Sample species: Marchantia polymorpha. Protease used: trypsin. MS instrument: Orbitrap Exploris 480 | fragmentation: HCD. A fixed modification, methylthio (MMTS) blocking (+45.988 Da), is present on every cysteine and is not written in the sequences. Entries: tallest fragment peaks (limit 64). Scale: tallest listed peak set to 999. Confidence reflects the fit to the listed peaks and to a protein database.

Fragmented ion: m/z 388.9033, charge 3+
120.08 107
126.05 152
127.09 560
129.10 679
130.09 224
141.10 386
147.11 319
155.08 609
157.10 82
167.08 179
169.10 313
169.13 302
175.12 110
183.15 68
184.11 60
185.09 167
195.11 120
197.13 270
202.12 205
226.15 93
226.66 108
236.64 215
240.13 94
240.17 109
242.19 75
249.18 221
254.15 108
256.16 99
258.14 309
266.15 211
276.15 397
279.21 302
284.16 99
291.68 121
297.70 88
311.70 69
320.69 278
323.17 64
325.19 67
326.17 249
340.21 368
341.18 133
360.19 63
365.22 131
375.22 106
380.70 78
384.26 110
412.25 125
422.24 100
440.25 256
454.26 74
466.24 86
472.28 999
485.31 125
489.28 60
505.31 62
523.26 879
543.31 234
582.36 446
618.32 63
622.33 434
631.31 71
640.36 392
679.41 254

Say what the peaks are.
147.11 -> y1 +K, 276.15 -> y2 +E, 375.22 -> y3 +V, 472.28 -> y4 +P, 236.64 -> y4 2+, 543.31 -> y5 +A, 640.36 -> y6 +P, 320.69 -> y6 2+, 242.19 -> b2 +IK, 311.70 -> b6 2+, 129.10 -> y1-H2O, 130.09 -> y1-NH3, 258.14 -> y2-H2O, 454.26 -> y4-H2O, 266.15 -> internal PAP, 284.16 -> internal PSV, 326.17 -> internal PVE, 365.22 -> internal VPAP, 412.25 -> internal KPSV

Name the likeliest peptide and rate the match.
- IKPSVPAPVEK (confidence 0.99)

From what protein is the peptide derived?
60S ribosomal protein L7a (AXG93_4102s1060, A0A176VW41), residues 8 to 18.

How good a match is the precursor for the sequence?
The m/z calculates to 388.9044, so the error is -2.9 ppm.

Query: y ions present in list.
y1, y2, y3, y4, y5 and y6.